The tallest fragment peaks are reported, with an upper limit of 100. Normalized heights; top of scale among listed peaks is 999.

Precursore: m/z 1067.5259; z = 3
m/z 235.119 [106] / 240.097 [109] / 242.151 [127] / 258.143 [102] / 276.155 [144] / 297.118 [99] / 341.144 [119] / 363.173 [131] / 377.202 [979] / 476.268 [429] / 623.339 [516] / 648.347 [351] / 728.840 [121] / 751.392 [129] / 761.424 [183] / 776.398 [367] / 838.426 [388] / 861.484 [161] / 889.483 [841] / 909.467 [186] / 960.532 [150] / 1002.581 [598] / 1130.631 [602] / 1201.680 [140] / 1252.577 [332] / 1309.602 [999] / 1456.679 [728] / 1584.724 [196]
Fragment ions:
276.155  y2 +EK
377.202  y3 +T
623.339  y5 +FV
751.392  y6 +Q
838.426  y7 +S
909.467  y8 +A
1252.577  y11 +DNN
1309.602  y12 +G
1456.679  y13 +F
728.840  y13 2+
1584.724  y15 +GA
242.151  b3 +GAI
476.268  b5 +PH
776.398  b8 +QTA
889.483  b9 +I
1002.581  b10 +L
1130.631  b11 +Q
1201.680  b12 +A
258.143  y2-H2O
235.119  int(PH)
648.347  int(PHQTAI)
Matches:
1) GAIPHQTAILQAGTEQGAFGDNNASQFVTEK | very high, 99%
Mods: none
Theoretical neutral mass: 3199.5534 Da
Backbone bonds with an ion: 17 of 30
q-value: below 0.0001
Protein match: Band 7 domain-containing protein (PA1791, Q9I2V1)
Order taken from the database: G1-I3, P4-H5, Q6-A8, G13-Q16, G17-A18, D21-N23, F27-V28, E30-K31

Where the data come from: The sample material stems from Pseudomonas aeruginosa PAO1. Recorded for this sample: material: cells; medium: M9 minimal medium; time: 16 h (mid-log phase). Digestion: trypsin. MS used: Q Exactive.